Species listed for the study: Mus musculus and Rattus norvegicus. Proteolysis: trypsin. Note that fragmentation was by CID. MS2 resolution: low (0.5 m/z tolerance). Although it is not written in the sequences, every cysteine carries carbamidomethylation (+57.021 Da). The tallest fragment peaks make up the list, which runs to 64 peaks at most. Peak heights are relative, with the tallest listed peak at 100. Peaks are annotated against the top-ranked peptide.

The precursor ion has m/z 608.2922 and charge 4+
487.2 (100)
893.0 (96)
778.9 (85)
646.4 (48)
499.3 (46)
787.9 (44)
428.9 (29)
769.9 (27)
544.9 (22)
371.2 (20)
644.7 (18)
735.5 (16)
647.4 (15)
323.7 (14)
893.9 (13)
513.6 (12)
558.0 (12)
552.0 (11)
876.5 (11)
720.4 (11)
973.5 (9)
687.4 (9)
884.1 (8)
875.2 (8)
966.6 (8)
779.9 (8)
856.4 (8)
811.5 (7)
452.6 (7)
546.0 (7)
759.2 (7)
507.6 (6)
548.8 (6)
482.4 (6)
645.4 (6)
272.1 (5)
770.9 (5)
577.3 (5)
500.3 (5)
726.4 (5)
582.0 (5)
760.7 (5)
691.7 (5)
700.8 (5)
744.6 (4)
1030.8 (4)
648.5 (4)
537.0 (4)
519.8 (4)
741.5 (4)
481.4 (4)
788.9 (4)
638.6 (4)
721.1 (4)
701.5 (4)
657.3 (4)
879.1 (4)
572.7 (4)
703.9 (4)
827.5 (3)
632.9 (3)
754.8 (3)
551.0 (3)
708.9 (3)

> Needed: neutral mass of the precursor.
2429.140 Da, calculated as (m/z − 1.00728) × 4.

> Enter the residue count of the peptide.
The peptide is 21 residues long.

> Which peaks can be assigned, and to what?
  272.1 y2
  371.2 y3
  499.3 y4
  646.4 y5
  323.7 y5 2+
  856.4 y7
  428.9 y7 2+
  657.3 b11 2+
  700.8 b12 2+
  787.9 b14 2+
  558.0 b15 3+
  893.0 b16 2+
  966.6 b17 2+
  644.7 b17 3+
  687.4 b18 3+
  720.4 b19 3+
  741.5 y6-H2O
  735.5 b13-H2O 2+
  778.9 b14-H2O 2+
  884.1 b16-H2O 2+
  500.3 y4 isotope
  647.4 y5 isotope

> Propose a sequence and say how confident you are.
EATHM[Oxidation]LGHQEYSSSPLFQVPR
Estimated confidence: firm, 99%

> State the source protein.
UPF0606 protein KIAA1549 (Kiaa1549, Q68FD9, Mus musculus), residues 1855 to 1875; it is shared, with other genes numbering 2.

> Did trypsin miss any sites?
None were missed.

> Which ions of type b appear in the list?
b11, b12, b14, b15, b16, b17, b18 and b19.